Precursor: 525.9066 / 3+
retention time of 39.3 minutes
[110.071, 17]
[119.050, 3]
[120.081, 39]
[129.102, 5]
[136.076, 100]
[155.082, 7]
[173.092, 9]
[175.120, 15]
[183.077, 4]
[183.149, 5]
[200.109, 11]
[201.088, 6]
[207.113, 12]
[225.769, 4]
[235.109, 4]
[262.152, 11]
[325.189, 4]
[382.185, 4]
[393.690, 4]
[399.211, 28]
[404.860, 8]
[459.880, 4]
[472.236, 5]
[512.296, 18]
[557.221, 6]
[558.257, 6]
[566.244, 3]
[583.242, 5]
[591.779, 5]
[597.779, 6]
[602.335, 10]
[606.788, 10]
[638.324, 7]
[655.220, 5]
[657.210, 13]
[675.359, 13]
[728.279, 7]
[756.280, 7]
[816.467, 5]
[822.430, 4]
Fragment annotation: 175.120 [y1]; 262.152 [y2]; 399.211 [y3]; 200.109 [y3^2]; 512.296 [y4]; 675.359 [y5]; 822.430 [y6]; 201.088 [b2]; 655.220 [b6]; 382.185 [y3-NH3]; 183.077 [b2-H2O]; 173.092 [a2]; 155.082 [PG internal]; 110.071 [imm. H]; 120.081 [imm. F]; 136.076 [imm. Y]
Candidate sequences:
1. EAFPGDVFYLHSR and a potassium ion in place of a proton (+37.956 Da), position not fixed by the fragments: probable

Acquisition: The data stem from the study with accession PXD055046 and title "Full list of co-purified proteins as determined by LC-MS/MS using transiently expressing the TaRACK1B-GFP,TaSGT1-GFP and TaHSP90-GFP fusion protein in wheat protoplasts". The sample material stems from Triticum aestivum. Sample conditions: material: protoplasts; genotype: transient expression of TaSGT1-GFP; treatment: bait TaSGT1-GFP; time: 16 h after transfection; extract: immunoprecipitation eluate. Protease used: trypsin. Precursors were fragmented using HCD.